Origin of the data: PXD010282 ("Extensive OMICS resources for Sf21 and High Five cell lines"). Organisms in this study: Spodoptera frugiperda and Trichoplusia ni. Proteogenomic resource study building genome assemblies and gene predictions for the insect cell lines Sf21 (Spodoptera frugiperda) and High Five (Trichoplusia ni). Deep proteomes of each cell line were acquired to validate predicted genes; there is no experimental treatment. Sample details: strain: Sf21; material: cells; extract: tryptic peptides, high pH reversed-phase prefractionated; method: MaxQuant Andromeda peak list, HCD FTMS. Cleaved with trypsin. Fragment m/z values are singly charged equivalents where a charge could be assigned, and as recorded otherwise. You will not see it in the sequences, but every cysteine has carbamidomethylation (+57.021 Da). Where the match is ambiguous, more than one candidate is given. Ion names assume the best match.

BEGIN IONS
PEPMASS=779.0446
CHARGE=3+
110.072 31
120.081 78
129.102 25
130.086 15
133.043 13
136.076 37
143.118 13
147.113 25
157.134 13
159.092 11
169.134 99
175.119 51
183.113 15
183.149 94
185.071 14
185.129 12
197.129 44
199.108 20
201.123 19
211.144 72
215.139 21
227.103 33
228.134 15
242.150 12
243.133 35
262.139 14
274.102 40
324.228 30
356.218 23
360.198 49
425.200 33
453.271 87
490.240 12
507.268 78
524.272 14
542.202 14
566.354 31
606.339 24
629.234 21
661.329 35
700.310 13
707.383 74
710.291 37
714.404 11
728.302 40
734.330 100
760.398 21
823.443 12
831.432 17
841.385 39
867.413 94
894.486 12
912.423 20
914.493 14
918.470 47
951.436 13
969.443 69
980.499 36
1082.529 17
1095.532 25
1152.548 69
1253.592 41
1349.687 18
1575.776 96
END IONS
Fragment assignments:
| m/z | ion |
|---|---|
| 175.119 | y1 |
| 360.198 | y3 |
| 507.268 | y4 |
| 606.339 | y5 |
| 707.383 | y6 |
| 867.413 | y7 |
| 980.499 | y8 |
| 1095.532 | y9 |
| 1152.548 | y10 |
| 1253.592 | y11 |
| 274.102 | b3 |
| 542.202 | b5 |
| 629.234 | b6 |
| 728.302 | b7 |
| 841.385 | b8 |
| 912.423 | b9 |
| 969.443 | b10 |
| 1082.529 | b11 |
| 490.240 | y4-NH3 |
| 425.200 | y7-H2O^2 |
| 710.291 | b7-H2O |
| 951.436 | b10-H2O |
| 700.310 | a7 |
| 157.134 | int(IA-CO) |
| 183.113 | int(TV-H2O) |
| 185.129 | int(IA) |
| 197.129 | int(LT-H2O) |
| 201.123 | int(TV) |
| 215.139 | int(LT) |
| 242.150 | int(IAG) |
| 110.072 | immonium H |
| 120.081 | immonium F |
| 133.043 | immonium C(cam) |
Putative peptide: TDGHMSVIAGLTGDLCTVFGQR
ID confidence: firm
Competing matches: none found
Chemical formula: C98H159N29O33S2; Theoretical neutral mass: 2334.1097 Da; Error: +1.0 ppm; Bonds covered: 17 of 21; Measured neutral mass: 2334.112 Da; Residues whose order the peaks leave open: T1-G3, H4-M5, G20-Q21